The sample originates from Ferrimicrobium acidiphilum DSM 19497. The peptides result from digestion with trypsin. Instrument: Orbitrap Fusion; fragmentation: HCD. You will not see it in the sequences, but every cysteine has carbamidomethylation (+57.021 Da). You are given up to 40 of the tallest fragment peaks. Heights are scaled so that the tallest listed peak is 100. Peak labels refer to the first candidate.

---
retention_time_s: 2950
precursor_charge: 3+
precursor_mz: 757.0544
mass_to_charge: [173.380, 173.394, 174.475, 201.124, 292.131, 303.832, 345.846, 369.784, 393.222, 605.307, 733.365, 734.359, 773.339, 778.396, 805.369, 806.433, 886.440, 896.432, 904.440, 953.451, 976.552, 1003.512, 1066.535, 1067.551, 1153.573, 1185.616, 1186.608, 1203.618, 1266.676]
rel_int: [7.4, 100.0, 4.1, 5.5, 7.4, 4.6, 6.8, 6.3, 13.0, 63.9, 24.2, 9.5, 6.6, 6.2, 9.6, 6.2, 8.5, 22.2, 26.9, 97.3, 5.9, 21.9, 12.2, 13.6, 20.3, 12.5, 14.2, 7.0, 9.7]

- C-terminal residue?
  R, that is, arginine.

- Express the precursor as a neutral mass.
  2268.141 Da = 3 × (m/z − 1.00728).

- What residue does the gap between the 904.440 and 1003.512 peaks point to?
  The residue mass of valine (V) is 99.068, which matches the gap of 99.072.

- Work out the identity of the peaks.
  y3 at 393.22; y5 at 605.31; y6 at 733.37; y7 at 896.43; y8 at 953.45; y9 at 1066.54; y10 at 1153.57; b2 at 201.12; b8 at 805.37; b9 at 904.44; b10 at 1003.51; b12 at 1203.62; b9-H2O at 886.44; b12-H2O at 1185.62; int. YQ at 292.13

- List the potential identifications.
  - LSGFGVDEVVLSLGYQPDAFR, probability 99%

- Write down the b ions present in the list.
  b2, b8, b9, b10 and b12.